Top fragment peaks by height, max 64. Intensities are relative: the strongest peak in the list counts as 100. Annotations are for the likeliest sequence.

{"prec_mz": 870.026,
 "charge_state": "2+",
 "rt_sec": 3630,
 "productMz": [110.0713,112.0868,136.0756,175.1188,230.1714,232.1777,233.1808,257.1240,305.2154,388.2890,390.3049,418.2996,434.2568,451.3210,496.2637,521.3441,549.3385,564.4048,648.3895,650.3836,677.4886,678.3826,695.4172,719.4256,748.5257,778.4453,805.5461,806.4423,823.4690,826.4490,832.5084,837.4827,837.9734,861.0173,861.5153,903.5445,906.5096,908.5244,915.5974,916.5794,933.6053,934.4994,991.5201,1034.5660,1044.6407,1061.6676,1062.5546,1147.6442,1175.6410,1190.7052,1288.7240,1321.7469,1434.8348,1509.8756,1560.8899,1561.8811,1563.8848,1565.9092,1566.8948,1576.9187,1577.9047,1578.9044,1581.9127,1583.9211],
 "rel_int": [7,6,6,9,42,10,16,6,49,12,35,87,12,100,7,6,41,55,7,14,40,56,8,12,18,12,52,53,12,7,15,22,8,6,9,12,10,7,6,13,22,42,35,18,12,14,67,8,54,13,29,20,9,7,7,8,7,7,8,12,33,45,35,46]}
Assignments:
- int QQ, 257.12
- cleaved tag, 305.22
- a1, 390.30
- b1, 418.30
- y1, 451.32
- a2, 521.34
- b2, 549.34
- y2, 564.40
- a3, 650.38
- y3, 677.49
- b3, 678.38
- y4, 748.53
- a4, 778.45
- y5, 805.55
- b4, 806.44
- precursor-H2O(2+), 861.02
- precursor-NH3(2+), 861.52
- a5, 906.51
- y6-NH3, 916.58
- y6, 933.61
- b5, 934.50
- b6, 991.52
- a7, 1034.57
- y7-NH3, 1044.64
- y7, 1061.67
- b7, 1062.55
- a8, 1147.64
- b8, 1175.64
- y8, 1190.71
- b9, 1288.72
- y9, 1321.75
Best candidate: [+304.2071]-LMEQQGALLK[+304.2071]
Probability: 0.99
Modifications: a TMTpro tag on the N-terminus and a TMTpro tag on K10; Elemental formula: C65[13C]14H137N15[15N]4O21S; Calculated monoisotopic mass: 1738.0308 Da; Intensity explained: 68%; Bonds covered: 9 of 9; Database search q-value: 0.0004; Order taken from the database: none

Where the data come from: The biological material was derived from Homo sapiens. Conditions of this sample: material: cells. Proteins were subjected to digestion with trypsin. Tandem mass spectra were obtained by HCD.